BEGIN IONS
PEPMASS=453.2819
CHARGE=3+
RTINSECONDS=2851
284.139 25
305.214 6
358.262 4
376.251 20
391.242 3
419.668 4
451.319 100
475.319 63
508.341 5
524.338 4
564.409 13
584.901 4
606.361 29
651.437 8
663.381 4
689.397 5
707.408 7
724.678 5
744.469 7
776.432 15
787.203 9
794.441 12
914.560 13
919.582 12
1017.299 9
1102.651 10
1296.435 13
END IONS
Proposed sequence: [TMTpro]-AVMTSIK[TMTpro]
Probability correct: 0.99
PTMs: a TMTpro tag on the N-terminus and a TMTpro tag on K7 | Formula: C48[13C]14H110N10[15N]4O16S | Calculated monoisotopic mass: 1356.8296 Da | Precursor error: -4.2 ppm | Explained intensity: 68% | Cleavages seen: 6 of 6 | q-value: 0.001
Ion assignments: 451.319 y1 | 564.409 y2 | 651.437 y3 | 376.251 b1 | 475.319 b2 | 606.361 b3 | 707.408 b4 | 794.441 b5 | 689.397 b4-18 | 776.432 b5-18 | 305.214 cleaved tag

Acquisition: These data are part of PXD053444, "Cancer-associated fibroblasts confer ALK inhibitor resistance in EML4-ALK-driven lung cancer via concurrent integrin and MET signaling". The sample material stems from Homo sapiens. Experimental condition: run type: fraction series; extract: whole proteome (no phospho-enrichment); tmt channels: vehicle (DMSO) or ALK inhibitor (AL1), monoculture or coculture with fibroblasts, 4 replicates each; fraction: 23. The digestion used trypsin. Instrument for these spectra: Q Exactive.